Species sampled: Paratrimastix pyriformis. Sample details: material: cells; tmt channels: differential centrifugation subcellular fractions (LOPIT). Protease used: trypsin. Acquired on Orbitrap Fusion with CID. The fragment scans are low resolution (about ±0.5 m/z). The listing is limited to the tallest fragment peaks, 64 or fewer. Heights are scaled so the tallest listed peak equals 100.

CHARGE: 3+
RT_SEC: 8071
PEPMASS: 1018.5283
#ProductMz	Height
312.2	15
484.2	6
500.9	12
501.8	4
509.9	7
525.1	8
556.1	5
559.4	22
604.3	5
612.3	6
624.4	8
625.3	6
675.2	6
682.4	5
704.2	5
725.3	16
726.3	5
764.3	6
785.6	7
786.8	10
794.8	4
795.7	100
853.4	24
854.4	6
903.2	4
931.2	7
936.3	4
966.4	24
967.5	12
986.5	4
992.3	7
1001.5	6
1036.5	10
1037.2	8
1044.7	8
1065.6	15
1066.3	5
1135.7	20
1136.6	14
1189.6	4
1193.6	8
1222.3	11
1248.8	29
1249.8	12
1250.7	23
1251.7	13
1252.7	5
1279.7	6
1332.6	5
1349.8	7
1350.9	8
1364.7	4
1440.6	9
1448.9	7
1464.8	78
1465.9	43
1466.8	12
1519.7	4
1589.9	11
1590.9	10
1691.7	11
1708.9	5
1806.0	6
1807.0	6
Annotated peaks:
312.2: y2 +HR
484.2: y4 +GD
612.3: y5 +Q
725.3: y6 +L
853.4: y7 +Q
966.4: y8 +I
1065.6: y9 +V
1193.6: y10 +Q
1250.7: y11 +G
682.4: y12 2+ +L
1589.9: y14 +PE
795.7: y14 2+
1806.0: y16 +TD
604.3: b3 +[TMT6plex]-LFN
1036.5: b7
1135.7: b8 +V
1248.8: b9 +I
1349.8: b10 +T
1464.8: b11 +D
931.2: b15 2+
1044.7: b17 2+ +QV
1440.6: b24 2+
1332.6: b10-NH3
726.3: y6 13C
854.4: y7 13C
967.5: y8 13C
1136.6: b8 13C
1249.8: b9 13C
1251.7: y11 13C
1465.9: b11 13C
1590.9: y14 13C
1807.0: y16 13C
Suggested sequence: [TMT6plex]-LFNC[Carbamidomethyl]NGTVITDPELGQVIQLQGDHR (confidence 99%)
Modified residues: a TMT 6/10/11-plex tag on the N-terminus and carbamidomethylation on C4
Elemental formula: C129[13C]4H214N37[15N]O42S
Cleavages seen: 17 of 24
Organism: Paratrimastix pyriformis
Observed mass: 3052.563 Da
Order taken from the database: L1-N3, C4-T7, P12-E13, G22-D23